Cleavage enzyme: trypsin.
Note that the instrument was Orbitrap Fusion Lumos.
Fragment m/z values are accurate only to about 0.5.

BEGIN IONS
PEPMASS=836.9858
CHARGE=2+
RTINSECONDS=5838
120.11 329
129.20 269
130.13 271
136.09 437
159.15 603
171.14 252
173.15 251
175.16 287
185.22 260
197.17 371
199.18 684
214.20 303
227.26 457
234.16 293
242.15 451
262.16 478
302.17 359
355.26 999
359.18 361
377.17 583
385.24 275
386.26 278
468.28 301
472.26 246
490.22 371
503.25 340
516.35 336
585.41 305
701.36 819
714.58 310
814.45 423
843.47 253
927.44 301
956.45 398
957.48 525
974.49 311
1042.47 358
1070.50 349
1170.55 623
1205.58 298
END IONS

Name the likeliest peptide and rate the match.
LIQLYDLLGQIQQK
Posterior probability: 99%
Alternatives: n/a

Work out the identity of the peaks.
516.35	y4
701.36	y6
814.45	y7
927.44	y8
1042.47	y9
1205.58	y10
227.26	b2
355.26	b3
468.28	b4
129.20	y1-H2O
130.13	y1-NH3
385.24	y3-H2O
386.26	y3-NH3
199.18	a2
136.09	immonium Y

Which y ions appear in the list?
y4, y6, y7, y8, y9 and y10.

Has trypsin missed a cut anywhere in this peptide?
No.